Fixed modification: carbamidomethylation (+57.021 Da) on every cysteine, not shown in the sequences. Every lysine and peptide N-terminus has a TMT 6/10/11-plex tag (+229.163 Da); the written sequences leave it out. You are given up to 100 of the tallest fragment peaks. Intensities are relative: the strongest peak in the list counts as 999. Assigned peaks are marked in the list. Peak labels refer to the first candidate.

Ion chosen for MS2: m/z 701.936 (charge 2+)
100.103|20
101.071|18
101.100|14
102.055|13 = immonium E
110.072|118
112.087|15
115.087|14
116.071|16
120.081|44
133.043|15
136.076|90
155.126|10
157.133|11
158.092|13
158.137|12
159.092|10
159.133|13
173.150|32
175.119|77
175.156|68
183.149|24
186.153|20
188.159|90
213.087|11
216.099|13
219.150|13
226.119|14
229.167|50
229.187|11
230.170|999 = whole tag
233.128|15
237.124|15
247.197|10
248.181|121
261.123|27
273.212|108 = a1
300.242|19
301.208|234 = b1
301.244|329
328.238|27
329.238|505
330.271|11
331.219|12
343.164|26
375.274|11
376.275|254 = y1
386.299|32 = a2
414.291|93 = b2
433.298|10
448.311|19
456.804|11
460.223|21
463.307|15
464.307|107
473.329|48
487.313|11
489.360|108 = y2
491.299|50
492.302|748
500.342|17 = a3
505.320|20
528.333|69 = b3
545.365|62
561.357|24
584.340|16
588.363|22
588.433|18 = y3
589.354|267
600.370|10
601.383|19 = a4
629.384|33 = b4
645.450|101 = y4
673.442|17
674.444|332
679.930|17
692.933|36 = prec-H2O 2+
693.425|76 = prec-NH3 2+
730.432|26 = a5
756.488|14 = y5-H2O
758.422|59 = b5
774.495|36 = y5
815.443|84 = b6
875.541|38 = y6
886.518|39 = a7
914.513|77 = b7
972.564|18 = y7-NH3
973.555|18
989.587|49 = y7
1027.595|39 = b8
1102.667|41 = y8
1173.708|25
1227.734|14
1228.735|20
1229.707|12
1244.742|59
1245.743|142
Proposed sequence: ALNTEGVLK [99%]
Modified residues: only the fixed ones; Monoisotopic mass: 1401.8597 Da; Matched intensity: 40%; Bond coverage: 8 of 8; From protein: Coagulation factor XIII A chain (F13A1, F1MW44); Position in protein: 506-514; Neutral mass: 1401.857 Da; Residues the ladder does not order: none

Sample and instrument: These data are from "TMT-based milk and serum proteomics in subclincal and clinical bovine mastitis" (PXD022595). Sampled organism(s): Bos taurus. Sample conditions: material: serum. enzyme=trypsin. Source instrument: Q Exactive.